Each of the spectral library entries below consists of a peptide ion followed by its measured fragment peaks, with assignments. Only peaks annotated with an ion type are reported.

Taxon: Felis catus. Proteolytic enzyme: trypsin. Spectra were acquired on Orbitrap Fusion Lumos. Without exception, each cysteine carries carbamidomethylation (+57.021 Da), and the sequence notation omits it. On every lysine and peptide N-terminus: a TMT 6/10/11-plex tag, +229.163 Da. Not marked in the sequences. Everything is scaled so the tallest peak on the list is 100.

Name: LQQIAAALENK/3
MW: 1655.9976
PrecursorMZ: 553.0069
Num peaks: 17
185.128 6 IA internal
230.170 49 intact tag
343.256 9 b1
376.276 49 y1
471.313 24 b2
490.319 75 y2
599.372 100 b3
601.351 10 y3-H2O
602.335 9 y3-NH3
619.361 69 y3
712.455 48 b4
732.446 22 y4
783.494 39 b5
803.483 23 y5
854.530 40 b6
874.520 11 y6
925.566 56 b7
Match confidence: 0.99